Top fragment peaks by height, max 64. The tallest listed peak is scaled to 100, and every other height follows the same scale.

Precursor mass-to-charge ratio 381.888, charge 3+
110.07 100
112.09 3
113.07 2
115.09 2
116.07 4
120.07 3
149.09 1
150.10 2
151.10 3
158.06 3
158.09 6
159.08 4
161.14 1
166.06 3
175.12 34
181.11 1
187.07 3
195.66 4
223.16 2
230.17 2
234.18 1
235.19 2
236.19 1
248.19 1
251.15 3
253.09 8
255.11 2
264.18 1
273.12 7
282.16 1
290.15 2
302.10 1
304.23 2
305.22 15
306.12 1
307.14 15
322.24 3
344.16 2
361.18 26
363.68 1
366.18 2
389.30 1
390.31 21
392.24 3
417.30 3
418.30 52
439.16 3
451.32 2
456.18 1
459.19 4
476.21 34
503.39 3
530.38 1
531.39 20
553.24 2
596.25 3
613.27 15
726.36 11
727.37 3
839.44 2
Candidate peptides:
* (tmtpro)-ILHDADR	secure, 99%
Mods: a TMTpro tag on the N-terminus
Matched intensity: 87%
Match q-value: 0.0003
Neutral mass: 1142.642 Da
Order not fixed by the main ion series: none
Fragment ions:
110.07 100 immonium H
112.09 3 immonium R-NH3
113.07 2 ?
115.09 2 ?
116.07 4 ?
120.07 3 ?
149.09 1 ?
150.10 2 ?
151.10 3 ?
158.06 3 ?
158.09 6 y1-NH3
159.08 4 internal DA-CO
161.14 1 ?
166.06 3 ?
175.12 34 y1
181.11 1 ?
187.07 3 internal DA
195.66 4 ?
223.16 2 internal LH-CO
230.17 2 ?
234.18 1 ?
235.19 2 ?
236.19 1 ?
248.19 1 ?
251.15 3 internal LH
253.09 8 internal HD
255.11 2 ?
264.18 1 ?
273.12 7 y2-NH3
282.16 1 ?
290.15 2 y2
302.10 1 internal DAD
304.23 2 ?
305.22 15 intact tag
306.12 1 ?
307.14 15 y5(2+)
322.24 3 ?
344.16 2 y3-NH3
361.18 26 y3
363.68 1 y6(2+)
366.18 2 internal LHD
389.30 1 ?
390.31 21 a1
392.24 3 b4(2+)
417.30 3 ?
418.30 52 b1
439.16 3 internal HDAD
451.32 2 ?
456.18 1 ?
459.19 4 y4-NH3
476.21 34 y4
503.39 3 a2
530.38 1 ?
531.39 20 b2
553.24 2 ?
596.25 3 y5-NH3
613.27 15 y5
726.36 11 y6
727.37 3 ?
839.44 2 ?

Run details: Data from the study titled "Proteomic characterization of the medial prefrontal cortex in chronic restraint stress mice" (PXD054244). Biological source: Mus musculus. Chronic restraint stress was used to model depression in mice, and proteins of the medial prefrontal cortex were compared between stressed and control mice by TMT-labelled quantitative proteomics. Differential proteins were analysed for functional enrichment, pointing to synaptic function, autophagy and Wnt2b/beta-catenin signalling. The digestion used trypsin. Data acquired on Orbitrap Fusion Lumos.